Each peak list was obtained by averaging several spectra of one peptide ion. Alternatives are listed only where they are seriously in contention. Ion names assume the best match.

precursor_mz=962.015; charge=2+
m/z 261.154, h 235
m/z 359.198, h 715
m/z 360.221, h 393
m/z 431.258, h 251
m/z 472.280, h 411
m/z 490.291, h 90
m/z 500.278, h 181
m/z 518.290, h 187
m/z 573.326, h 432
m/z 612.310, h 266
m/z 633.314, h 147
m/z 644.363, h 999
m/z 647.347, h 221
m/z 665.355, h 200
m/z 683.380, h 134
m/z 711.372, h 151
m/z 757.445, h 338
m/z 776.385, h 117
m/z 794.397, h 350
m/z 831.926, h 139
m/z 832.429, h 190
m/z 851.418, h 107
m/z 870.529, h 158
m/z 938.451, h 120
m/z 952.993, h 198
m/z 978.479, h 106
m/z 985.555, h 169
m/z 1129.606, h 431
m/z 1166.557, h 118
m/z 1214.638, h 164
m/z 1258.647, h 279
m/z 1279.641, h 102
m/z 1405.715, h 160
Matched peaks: y3 = 359.20; y4 = 472.28; y5 = 573.33; y6 = 644.36; y7 = 757.45; y8 = 870.53; y9 = 985.56; y11 = 1129.61; y12 = 1258.65; y13 = 1405.72; y16^2 = 831.93; b2 = 261.15; b3 = 360.22; b4 = 431.26; b5 = 518.29; b6 = 665.36; b7 = 794.40; b8 = 851.42; b9 = 938.45; b11 = 1166.56; b12 = 1279.64; b5-H2O = 500.28; b6-H2O = 647.35; b7-H2O = 776.39; a5 = 490.29; precursor-H2O^2 = 952.99; y16^2+i = 832.43
Top candidate: LFVASFEGSDLIATLPSR
How sure: confident, 99%
Mods: none
Theoretical neutral mass: 1922.0149 Da
Explained intensity: 88%
Bond coverage: 14 of 17
Order not shown by the fragments: L1-F2, P16-R18

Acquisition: The sample was prepared from Zea mays. Acquired with CID fragmentation.